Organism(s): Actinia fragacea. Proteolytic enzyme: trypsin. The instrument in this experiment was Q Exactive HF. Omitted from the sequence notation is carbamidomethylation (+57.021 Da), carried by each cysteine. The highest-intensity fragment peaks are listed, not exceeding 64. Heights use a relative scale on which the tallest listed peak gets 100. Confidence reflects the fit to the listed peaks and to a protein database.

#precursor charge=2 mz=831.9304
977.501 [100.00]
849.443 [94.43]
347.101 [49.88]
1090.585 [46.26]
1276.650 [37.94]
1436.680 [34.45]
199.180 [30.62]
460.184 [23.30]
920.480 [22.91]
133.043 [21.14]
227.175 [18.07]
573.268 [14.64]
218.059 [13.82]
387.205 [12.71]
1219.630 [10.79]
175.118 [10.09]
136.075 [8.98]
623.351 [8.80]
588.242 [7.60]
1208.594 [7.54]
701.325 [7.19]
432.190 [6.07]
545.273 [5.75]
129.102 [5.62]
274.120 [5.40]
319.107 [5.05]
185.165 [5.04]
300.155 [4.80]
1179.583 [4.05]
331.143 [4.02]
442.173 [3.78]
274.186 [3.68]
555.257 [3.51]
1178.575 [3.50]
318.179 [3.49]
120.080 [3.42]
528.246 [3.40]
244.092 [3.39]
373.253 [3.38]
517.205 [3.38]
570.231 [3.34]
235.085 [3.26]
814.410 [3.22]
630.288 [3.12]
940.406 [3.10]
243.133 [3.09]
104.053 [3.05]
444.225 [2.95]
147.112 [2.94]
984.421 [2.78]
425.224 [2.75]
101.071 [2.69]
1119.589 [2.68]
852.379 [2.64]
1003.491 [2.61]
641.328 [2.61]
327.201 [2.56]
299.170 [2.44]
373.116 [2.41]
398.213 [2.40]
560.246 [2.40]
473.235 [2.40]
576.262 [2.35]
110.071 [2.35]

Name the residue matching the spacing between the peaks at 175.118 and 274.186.
The interval measures 99.068 and matches valine (V), residue mass 99.068.

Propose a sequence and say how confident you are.
IICGELGAPESYVVR
Est. probability: 99%

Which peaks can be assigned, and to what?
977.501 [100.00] [y9]
849.443 [94.43] [y7]
347.101 [49.88] [int. CGE]
1090.585 [46.26] [y10]
1276.650 [37.94] [y12]
1436.680 [34.45] [y13]
199.180 [30.62] [a2]
460.184 [23.30] [int. ICGE]
920.480 [22.91] [y8]
133.043 [21.14] [imm(C(cam))]
227.175 [18.07] [b2]
573.268 [14.64] [b5]
218.059 [13.82] [int. CG]
387.205 [12.71] [b3]
1219.630 [10.79] [y11]
175.118 [10.09] [y1]
136.075 [8.98] [imm(Y)]
623.351 [8.80] [y5]
588.242 [7.60] [n/a]
1208.594 [7.54] [n/a]
701.325 [7.19] [n/a]
432.190 [6.07] [n/a]
545.273 [5.75] [a5]
129.102 [5.62] [n/a]
274.120 [5.40] [int. IC]
319.107 [5.05] [n/a]
185.165 [5.04] [n/a]
300.155 [4.80] [int. GEL]
1179.583 [4.05] [n/a]
331.143 [4.02] [int. ICG]
442.173 [3.78] [n/a]
274.186 [3.68] [y2]
555.257 [3.51] [b5-H2O]
1178.575 [3.50] [n/a]
318.179 [3.49] [n/a]
120.080 [3.42] [n/a]
528.246 [3.40] [n/a]
244.092 [3.39] [n/a]
373.253 [3.38] [y3]
517.205 [3.38] [n/a]
570.231 [3.34] [n/a]
235.085 [3.26] [n/a]
814.410 [3.22] [b8]
630.288 [3.12] [n/a]
940.406 [3.10] [n/a]
243.133 [3.09] [int. EL]
104.053 [3.05] [n/a]
444.225 [2.95] [b4]
147.112 [2.94] [n/a]
984.421 [2.78] [n/a]
425.224 [2.75] [y7²⁺]
101.071 [2.69] [n/a]
1119.589 [2.68] [n/a]
852.379 [2.64] [n/a]
1003.491 [2.61] [n/a]
641.328 [2.61] [n/a]
327.201 [2.56] [n/a]
299.170 [2.44] [n/a]
373.116 [2.41] [n/a]
398.213 [2.40] [n/a]
560.246 [2.40] [n/a]
473.235 [2.40] [n/a]
576.262 [2.35] [int. PESYV]
110.071 [2.35] [n/a]

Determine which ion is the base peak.
Peak m/z 977.501 -> y9: the last 9 residues (GAPESYVVR), charge 1+.

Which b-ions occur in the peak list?
b2, b3, b4, b5 and b8.

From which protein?
phosphoglucomutase (alpha-D-glucose-1,6-bisphosphate-dependent) (LOC116307973, A0A6P8J8R7, Actinia tenebrosa), residues 236 to 250.

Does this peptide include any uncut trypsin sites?
Missed cleavages: none.